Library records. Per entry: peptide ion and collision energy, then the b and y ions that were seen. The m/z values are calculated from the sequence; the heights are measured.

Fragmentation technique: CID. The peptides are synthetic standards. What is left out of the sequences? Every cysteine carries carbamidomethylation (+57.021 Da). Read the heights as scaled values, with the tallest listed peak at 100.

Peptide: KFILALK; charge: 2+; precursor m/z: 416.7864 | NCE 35
147.113	8	y1
260.197	6	y2
276.171	3	b2
331.234	5	y3
389.255	7	b3
444.318	8	y4
502.339	3	b4
557.402	40	y5
573.376	5	b5
686.460	15	b6
704.471	100	y6

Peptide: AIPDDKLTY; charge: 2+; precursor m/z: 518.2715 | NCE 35
185.128	3	b2
426.211	100	y7^2+
851.415	17	y7
854.462	2	b8

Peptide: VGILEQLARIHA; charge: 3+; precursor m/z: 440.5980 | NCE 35
157.097	4	b2
227.114	3	y2
270.181	8	b3
284.172	3	y5^2+
340.198	2	y3
383.265	6	b4
404.743	4	y7^2+
469.264	33	y8^2+
490.798	1	b9^2+
512.308	1	b5
525.806	88	y9^2+
567.336	3	y5
582.348	60	y10^2+
610.859	100	y11^2+
615.870	3	b11^2+
680.420	1	y6

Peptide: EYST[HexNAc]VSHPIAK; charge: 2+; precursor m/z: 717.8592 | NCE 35
218.150	2	y2
293.113	3	b2
380.145	4	b3
428.287	87	y4
528.290	6	y8^2+
565.346	34	y5
571.806	15	y9^2+
609.288	6	b9^2+
644.806	1	b10^2+
652.378	100	y6
653.338	56	y10^2+
684.272	7	b4
751.446	30	y7
870.373	2	b6
1007.432	42	b7
1055.573	13	y8
1104.484	2	b8
1142.605	19	y9
1217.568	13	b9
1288.606	13	b10

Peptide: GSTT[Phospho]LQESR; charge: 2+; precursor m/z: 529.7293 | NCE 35
175.119	6	y1
262.151	25	y2
391.194	57	y3
407.179	4	y6^2+
427.122	3	b4
457.703	25	y7^2+
501.219	12	y8^2+
519.252	100	y4
540.207	2	b5
632.336	16	y5
668.265	12	b6
797.308	9	b7
813.350	9	y6
884.340	4	b8
914.398	3	y7

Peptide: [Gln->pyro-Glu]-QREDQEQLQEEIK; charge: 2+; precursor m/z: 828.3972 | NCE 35
260.197	11	y2
268.140	7	b2
380.216	3	y6^2+
385.159	8	b6^2+
389.239	19	y3
397.183	6	b3
444.245	2	y7^2+
449.188	5	b7^2+
505.731	8	b8^2+
512.210	75	b4
518.282	26	y4
569.760	6	b9^2+
572.796	3	y9^2+
630.309	10	y10^2+
634.281	24	b10^2+
640.269	18	b5
646.341	30	y5
694.831	2	y11^2+
698.802	8	b11^2+
755.344	53	b12^2+
759.425	37	y6
769.311	43	b6
772.881	5	y12^2+
887.483	14	y7
897.370	79	b7
1010.454	78	b8
1016.526	10	y8
1138.512	60	b9
1144.584	45	y9
1259.611	5	y10
1267.555	44	b10
1388.654	3	y11
1396.598	100	b11
1509.682	40	b12

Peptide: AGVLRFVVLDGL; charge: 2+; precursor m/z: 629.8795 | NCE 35
189.123	3	y2
228.134	1	b3
304.150	15	y3
341.218	2	b4
417.234	39	y4
421.766	8	b8^2+
478.308	10	b9^2+
497.319	7	b5
516.303	45	y5
535.821	68	b10^2+
564.332	32	b11^2+
565.850	6	y10^2+
594.361	2	y11^2+
615.371	17	y6
644.388	3	b6
743.456	68	b7
762.440	5	y7
842.525	100	b8
918.541	3	y8
955.609	58	b9
1031.625	3	y9
1070.636	13	b10
1127.657	5	b11

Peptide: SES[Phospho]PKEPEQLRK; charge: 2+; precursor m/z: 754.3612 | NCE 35
303.214	2	y2
384.080	4	b3
385.730	1	y6^2+
416.298	2	y3
450.251	1	y7^2+
514.298	3	y8^2+
544.357	10	y4
562.825	100	y9^2+
609.228	4	b5
646.324	23	y10^2+
673.399	3	y5
681.308	20	b11^2+
710.845	3	y11^2+
738.271	16	b6
770.452	51	y6
899.495	17	y7
964.366	3	b8
1027.589	1	y8
1124.642	17	y9
1205.509	2	b10

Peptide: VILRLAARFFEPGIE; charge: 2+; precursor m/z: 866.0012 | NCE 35
415.219	10	y4
447.306	4	b8^2+
482.345	4	b4
520.840	3	b9^2+
594.374	9	b10^2+
595.429	2	b5
658.896	100	b11^2+
666.466	2	b6
691.330	1	y6
703.383	2	y12^2+
707.422	2	b12^2+
735.933	19	b13^2+
737.503	4	b7
759.925	2	y13^2+
792.475	19	b14^2+
838.398	2	y7
893.604	2	b8
994.499	2	y8
1040.673	1	b9
1065.536	3	y9
1136.573	6	y10
1187.741	1	b10
1249.658	9	y11
1316.784	2	b11

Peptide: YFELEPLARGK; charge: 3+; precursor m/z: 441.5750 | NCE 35
311.139	20	b2
321.208	23	y6^2+
385.730	3	y7^2+
431.272	4	y4
506.793	100	y9^2+
544.357	1	y5
553.266	2	b4
580.327	27	y10^2+
641.409	11	y6
682.308	2	b5

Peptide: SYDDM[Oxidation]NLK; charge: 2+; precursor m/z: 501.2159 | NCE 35
147.113	1	y1
251.103	18	b2
260.197	2	y2
366.130	6	b3
374.240	2	y3
376.168	2	y6^2+
457.700	9	y7^2+
481.157	5	b4
521.275	3	y4
628.192	1	b5
636.302	12	y5
751.329	100	y6
855.319	4	b7